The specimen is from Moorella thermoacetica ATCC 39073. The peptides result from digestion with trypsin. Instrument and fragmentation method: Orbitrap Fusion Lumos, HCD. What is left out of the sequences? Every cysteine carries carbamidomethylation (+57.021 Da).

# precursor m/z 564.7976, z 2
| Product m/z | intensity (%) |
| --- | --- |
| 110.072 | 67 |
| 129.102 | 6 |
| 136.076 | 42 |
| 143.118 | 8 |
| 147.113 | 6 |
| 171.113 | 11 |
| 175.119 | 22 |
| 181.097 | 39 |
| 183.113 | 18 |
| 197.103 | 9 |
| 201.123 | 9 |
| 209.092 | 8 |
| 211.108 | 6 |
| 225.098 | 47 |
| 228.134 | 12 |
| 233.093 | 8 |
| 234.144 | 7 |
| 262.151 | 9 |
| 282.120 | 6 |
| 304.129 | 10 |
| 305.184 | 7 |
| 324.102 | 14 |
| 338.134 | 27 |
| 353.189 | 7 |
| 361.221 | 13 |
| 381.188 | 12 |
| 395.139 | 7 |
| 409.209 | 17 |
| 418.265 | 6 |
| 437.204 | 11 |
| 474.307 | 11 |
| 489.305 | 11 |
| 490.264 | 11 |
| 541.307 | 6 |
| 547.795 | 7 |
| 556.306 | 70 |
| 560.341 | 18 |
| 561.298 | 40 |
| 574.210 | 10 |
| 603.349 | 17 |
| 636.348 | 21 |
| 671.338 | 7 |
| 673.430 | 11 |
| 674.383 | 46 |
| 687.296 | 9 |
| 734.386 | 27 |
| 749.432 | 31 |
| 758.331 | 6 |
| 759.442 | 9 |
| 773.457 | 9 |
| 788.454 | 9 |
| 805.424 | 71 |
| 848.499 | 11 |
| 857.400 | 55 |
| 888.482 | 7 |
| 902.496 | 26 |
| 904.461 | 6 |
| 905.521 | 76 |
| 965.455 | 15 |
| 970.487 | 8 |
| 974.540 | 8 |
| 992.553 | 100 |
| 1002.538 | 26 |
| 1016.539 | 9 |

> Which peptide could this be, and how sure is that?
- EPEVLAEVSR | 0.99

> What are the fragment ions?
  175.119 y1+
  209.092 b2-H2O+
  262.151 y2+
  338.134 b3-H2O+
  361.221 y3+
  437.204 b4-H2O+
  490.264 y4+
  561.298 y5+
  674.383 y6+
  773.457 y7+
  902.496 y8+
Another precursor seems to contribute: LNNDLAALASK (2+), giving y1+ 147.113, b2+ 228.134, y2+ 234.144, y3+ 305.184, y4+ 418.265, y5+ 489.305, y6+ 560.341, y7+ 673.430, y8+ 788.454, y10+ 1016.539